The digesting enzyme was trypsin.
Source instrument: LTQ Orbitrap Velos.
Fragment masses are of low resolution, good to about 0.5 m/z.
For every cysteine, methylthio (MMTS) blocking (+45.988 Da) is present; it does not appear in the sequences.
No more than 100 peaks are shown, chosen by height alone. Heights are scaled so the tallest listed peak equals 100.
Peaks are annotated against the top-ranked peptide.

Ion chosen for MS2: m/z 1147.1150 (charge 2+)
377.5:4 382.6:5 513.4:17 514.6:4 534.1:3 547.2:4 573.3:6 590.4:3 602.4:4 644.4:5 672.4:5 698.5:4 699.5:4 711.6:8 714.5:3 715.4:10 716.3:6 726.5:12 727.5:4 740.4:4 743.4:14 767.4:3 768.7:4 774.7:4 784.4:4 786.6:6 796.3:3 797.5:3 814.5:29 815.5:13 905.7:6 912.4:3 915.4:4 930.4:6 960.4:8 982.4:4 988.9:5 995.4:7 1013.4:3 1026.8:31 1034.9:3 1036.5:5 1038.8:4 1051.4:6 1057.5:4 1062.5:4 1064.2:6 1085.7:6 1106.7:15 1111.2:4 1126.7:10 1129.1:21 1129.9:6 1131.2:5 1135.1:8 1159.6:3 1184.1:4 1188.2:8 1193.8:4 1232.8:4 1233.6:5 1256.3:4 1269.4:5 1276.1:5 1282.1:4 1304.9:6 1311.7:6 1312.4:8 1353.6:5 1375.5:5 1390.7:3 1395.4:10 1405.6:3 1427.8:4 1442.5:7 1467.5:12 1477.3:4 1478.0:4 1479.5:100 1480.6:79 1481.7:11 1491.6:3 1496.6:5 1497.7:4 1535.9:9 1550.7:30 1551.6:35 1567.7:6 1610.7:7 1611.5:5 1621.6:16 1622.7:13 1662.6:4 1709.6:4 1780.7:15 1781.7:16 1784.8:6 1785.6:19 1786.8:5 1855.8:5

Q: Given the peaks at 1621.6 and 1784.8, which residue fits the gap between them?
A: The gap equals 163.2 and corresponds to tyrosine (Y), which has a residue mass of 163.1.

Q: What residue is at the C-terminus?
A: Lysine, written K.

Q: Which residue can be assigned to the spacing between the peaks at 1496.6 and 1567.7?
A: Subtraction gives 71.1, which matches the residue mass of alanine (A) (71.0).

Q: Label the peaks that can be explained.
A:
  1479.5 y(15)
  1480.6 y(15) isotope
  1551.6 y(16) isotope
  1026.8 y(21) 2+
  1550.7 y(16)
  814.5 b(9)
  513.4 y(5)
  1781.7 b(19) isotope
  1621.6 y(17)
  1780.7 b(19)
  743.4 b(8)
  815.5 b(9) isotope
  1622.7 y(17) isotope
  726.5 y(8)
  715.4 a(8)
  960.4 y(10)
  1311.7 y(13)
  1567.7 b(16)
  1784.8 y(18)
  644.4 a(7)
  1496.6 b(15)
  1855.8 y(19)
  672.4 b(7)
  982.4 b(11)
  1497.7 b(15) isotope
  514.6 y(5) isotope
  727.5 y(8) isotope
  796.3 b(9)-H2O

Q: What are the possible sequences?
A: VAAPVAYAAPAYSTYAAAAPVVAK (prob. 0.99)

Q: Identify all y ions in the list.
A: y5, y8, y10, y13, y15, y16, y17, y18, y19 and y21.

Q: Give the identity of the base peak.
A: The signal at m/z 1479.5 corresponds to y(15), namely the last 15 residues (PAYSTYAAAAPVVAK), charge 1+.

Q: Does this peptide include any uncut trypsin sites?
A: Zero.

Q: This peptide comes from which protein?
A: Cuticle protein (BEMITA_LOCUS4195, A0A9P0A2F5), residues 113 to 136.